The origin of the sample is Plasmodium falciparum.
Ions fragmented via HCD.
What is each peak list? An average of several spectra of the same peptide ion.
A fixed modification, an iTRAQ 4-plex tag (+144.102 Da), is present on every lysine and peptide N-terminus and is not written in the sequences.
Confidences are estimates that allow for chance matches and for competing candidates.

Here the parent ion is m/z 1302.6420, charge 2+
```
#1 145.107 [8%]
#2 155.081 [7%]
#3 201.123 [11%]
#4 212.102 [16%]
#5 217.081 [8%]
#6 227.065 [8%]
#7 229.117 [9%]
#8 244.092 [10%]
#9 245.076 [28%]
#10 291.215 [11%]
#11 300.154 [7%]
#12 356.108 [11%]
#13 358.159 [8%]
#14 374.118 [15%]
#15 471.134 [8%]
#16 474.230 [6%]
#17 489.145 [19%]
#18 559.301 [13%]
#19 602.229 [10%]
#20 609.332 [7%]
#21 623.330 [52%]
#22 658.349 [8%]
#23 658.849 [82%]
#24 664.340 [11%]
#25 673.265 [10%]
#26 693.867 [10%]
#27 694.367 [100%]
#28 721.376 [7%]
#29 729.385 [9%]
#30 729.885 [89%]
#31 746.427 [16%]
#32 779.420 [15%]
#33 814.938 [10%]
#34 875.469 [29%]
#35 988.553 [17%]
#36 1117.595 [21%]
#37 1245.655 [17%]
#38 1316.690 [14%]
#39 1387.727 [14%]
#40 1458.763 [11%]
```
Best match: EAEKELEQAAAVAIDEEDIEN [firm]
Modified residues: only the fixed ones
Chemical formula: C104[13C]6H178N26[15N]2O44
Backbone bonds with an ion: 11 of 20
Matched peaks: 145.11: tag ion, 201.12: int ID-CO, 229.12: int ID, 244.09: y2-H2O, 245.08: y2-NH3, 300.15: int AID, 356.11: int DEE-H2O, 358.16: y3-NH3, 374.12: int DEE, 474.23: b3, 489.15: int DEED, 602.23: y5-NH3, 694.37: b10 2+, 721.38: b11-NH3 2+, 729.89: b11 2+, 746.43: b4, 779.42: b12 2+, 814.94: b13 2+, 875.47: b5, 988.55: b6, 1117.60: b7, 1245.66: b8, 1316.69: b9, 1387.73: b10, 1458.76: b11